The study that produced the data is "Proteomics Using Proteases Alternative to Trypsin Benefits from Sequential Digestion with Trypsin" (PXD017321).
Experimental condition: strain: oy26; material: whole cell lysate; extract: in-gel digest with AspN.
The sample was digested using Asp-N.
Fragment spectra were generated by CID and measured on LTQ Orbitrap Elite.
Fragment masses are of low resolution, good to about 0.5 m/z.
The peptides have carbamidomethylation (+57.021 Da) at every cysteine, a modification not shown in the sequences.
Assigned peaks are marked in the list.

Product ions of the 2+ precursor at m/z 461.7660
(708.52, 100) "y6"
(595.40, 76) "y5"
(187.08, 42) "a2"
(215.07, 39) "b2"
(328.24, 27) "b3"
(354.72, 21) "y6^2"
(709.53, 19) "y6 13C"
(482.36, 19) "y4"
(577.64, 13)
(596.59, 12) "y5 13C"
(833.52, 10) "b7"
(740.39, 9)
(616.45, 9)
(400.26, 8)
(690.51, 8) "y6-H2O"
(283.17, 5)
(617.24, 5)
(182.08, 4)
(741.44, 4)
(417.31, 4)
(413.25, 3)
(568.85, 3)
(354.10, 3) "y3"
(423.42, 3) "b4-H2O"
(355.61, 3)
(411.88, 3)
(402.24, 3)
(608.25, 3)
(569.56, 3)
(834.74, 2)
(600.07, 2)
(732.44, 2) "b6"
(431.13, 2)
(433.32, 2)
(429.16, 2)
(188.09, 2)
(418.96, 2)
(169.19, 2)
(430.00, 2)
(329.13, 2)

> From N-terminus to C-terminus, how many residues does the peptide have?
A total of 8 residues.

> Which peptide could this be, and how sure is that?
DVILKYTA
Certainty: near certain, 99%
Lower-ranked matches: none

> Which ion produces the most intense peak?
The signal at m/z 708.52 is annotated y6: the last 6 residues (ILKYTA), charge 1+.